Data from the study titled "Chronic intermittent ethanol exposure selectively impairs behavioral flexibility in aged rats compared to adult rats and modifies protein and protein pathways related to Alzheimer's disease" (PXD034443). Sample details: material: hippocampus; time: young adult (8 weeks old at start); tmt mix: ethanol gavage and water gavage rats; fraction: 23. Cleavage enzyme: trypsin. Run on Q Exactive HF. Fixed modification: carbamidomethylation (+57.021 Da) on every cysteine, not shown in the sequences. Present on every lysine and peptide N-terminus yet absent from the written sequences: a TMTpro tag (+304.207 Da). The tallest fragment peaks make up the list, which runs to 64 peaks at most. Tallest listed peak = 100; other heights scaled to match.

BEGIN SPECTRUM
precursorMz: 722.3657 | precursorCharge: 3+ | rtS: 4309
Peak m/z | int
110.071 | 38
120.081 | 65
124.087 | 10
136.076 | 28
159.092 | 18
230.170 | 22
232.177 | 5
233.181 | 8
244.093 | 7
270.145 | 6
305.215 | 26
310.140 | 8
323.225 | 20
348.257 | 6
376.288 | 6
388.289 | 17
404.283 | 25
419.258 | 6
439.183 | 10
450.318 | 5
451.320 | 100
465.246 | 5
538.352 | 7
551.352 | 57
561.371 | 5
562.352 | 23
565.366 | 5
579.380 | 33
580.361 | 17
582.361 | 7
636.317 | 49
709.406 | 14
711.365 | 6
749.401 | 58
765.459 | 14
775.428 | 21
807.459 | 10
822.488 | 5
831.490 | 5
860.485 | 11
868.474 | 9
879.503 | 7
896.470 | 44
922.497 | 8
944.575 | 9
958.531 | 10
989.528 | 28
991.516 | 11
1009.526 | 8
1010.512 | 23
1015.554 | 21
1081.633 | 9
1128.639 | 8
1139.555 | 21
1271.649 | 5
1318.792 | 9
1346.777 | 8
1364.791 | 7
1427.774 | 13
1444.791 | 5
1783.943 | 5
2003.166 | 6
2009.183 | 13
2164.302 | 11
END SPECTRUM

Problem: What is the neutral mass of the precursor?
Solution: The m/z less the proton mass (1.00728), all multiplied by 3, is 2164.075 Da.

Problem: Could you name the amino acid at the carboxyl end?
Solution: The residue is lysine (K).

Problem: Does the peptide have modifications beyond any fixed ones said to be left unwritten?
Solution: Yes: oxidation on M8.

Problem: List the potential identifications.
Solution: SEDLFNEM[+15.9949]NWQK
Estimated confidence: 99%

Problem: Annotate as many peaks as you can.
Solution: 120.081 F immonium, 159.092 W immonium, 244.093 internal NE, 305.215 cleaved tag, 451.320 y1, 561.371 y2-18, 562.352 y2-17, 579.380 y2, 636.317 b3, 749.401 b4, 765.459 y3, 868.474 a5, 879.503 y4, 896.470 b5, 1010.512 b6, 1139.555 b7